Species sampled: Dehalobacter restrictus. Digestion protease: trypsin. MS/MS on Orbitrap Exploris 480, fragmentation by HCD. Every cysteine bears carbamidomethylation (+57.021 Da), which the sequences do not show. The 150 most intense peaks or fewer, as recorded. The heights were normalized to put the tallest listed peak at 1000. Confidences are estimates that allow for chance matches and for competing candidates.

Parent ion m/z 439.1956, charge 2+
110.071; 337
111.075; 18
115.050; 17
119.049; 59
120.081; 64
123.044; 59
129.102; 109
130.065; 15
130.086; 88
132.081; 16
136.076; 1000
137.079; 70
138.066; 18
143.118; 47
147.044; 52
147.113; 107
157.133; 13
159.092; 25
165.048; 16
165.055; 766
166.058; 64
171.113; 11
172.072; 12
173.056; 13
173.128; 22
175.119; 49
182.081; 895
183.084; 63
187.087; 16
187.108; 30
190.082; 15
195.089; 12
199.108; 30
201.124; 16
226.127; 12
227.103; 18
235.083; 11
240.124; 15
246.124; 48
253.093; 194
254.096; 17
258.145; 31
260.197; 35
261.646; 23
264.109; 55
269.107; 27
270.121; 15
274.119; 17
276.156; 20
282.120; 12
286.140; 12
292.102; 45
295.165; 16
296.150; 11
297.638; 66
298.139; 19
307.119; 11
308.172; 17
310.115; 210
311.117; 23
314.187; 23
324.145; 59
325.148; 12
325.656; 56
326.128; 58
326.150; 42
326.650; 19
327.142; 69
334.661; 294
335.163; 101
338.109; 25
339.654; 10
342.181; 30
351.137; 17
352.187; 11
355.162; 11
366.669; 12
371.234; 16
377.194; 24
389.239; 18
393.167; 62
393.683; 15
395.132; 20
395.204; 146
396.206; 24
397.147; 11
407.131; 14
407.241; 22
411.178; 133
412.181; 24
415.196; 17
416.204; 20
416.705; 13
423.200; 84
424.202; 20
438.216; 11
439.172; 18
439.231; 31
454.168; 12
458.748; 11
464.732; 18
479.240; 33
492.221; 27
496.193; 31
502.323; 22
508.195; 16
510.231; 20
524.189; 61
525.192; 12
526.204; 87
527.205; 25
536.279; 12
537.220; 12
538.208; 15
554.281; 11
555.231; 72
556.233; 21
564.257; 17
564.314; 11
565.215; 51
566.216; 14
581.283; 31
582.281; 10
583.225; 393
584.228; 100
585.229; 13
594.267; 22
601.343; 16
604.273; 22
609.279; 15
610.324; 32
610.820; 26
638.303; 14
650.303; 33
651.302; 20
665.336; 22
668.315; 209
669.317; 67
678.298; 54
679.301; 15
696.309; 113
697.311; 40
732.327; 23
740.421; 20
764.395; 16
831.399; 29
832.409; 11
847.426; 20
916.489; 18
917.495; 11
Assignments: 110.071 = imm(H), 111.075 = imm(H) 13C, 136.076 = imm(Y), 137.079 = imm(Y) 13C, 143.118 = internal GL-CO, 159.092 = imm(W), 171.113 = internal GL, 173.056 = internal DG, 182.081 = y1, 183.084 = y1 13C, 246.124 = a2, 253.093 = internal HD, 254.096 = internal HD 13C, 274.119 = b2, 286.140 = internal DGL, 295.165 = y2, 296.150 = internal WH-CO, 310.115 = internal HDG, 311.117 = internal HDG 13C, 324.145 = internal WH, 325.148 = internal WH 13C, 339.654 = b6-H2O++, 352.187 = y3, 393.167 = b3-H2O, 411.178 = b3, 412.181 = b3 13C, 423.200 = internal HDGL, 424.202 = internal HDGL 13C, 439.172 = internal WHD, 496.193 = internal WHDG, 508.195 = b4-H2O, 526.204 = b4, 527.205 = b4 13C, 555.231 = a5, 556.233 = a5 13C, 565.215 = b5-H2O, 566.216 = b5-H2O 13C, 583.225 = b5, 584.228 = b5 13C, 585.229 = b5 13C2, 604.273 = y5, 668.315 = a6, 669.317 = a6 13C, 678.298 = b6-H2O, 679.301 = b6-H2O 13C, 696.309 = b6, 697.311 = b6 13C
Rank 1: SWHDGLY
Confidence: 95%
Modified residues: none; Formula: C41H52N10O12; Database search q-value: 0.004; Source protein: AMP-binding protein (GQ588_09185, A0A857DHM1); Residues: 429-435; Taxon: Dehalobacter restrictus; Measured neutral mass: 876.377 Da; Peptide ends: one end was not made by the enzyme; Residues the ladder does not order: S1-W2